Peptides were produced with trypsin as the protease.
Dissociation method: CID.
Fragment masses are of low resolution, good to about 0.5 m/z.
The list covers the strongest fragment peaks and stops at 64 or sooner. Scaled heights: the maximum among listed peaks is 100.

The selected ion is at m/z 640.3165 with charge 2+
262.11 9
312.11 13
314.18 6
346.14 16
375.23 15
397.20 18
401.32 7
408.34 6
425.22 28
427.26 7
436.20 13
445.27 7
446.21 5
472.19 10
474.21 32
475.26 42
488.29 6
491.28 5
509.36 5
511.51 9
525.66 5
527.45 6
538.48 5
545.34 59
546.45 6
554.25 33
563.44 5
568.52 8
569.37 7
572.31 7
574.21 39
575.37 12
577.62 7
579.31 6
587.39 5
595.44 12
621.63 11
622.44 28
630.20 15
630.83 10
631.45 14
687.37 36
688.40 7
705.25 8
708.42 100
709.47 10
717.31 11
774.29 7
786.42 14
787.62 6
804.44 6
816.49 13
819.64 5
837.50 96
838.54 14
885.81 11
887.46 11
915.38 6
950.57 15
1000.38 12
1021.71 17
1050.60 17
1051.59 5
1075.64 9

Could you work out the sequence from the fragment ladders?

For the precursor at m/z 640.3165 in charge state 2+, the neutral mass is 1278.618 Da.

Beginning at water plus a proton (19.018), read the y ions from the C-terminus:
y2 262.11: +243.09 = possibly D + K/Q, or E + N, or G + W, or R + S
y3 375.23: +113.12 = L/I
y4 488.29: +113.06 = L/I
y5 545.34: +57.05 = G
y6 708.42: +163.08 = Y
y7 837.50: +129.08 = E
y8 950.57: +113.07 = L/I
y9 1021.71: +71.14 = A
End of the y ladder to MH+: 257.92 = a mass that would fit E + E

Reading, N- to C-terminus: <gap 257.92>ALEYGLL<gap 243.09> (unresolved stretches are given as masses). Mass does not tell L from I, so L stands for either.

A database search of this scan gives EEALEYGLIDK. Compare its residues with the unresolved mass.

257.92: EE, 258.085 by calculation
243.09: DK, 243.122 by calculation
Whole peptide: calculated 1278.634 Da, measured 1278.618.

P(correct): 0.90
Fragment matches: y(2) at 262.11, b(3)-H2O at 312.11, y(3) at 375.23, b(4)-H2O at 425.22, y(4) at 488.29, y(9)++ at 511.51, y(5)-H2O at 527.45, y(5) at 545.34, y(5) 13C at 546.45, b(5)-H2O at 554.25, b(5) at 572.31, y(6) at 708.42, y(6) 13C at 709.47, b(6)-H2O at 717.31, b(7)-H2O at 774.29, y(7) at 837.50, y(7) 13C at 838.54, b(8)-H2O at 887.46, y(8) at 950.57, y(9) at 1021.71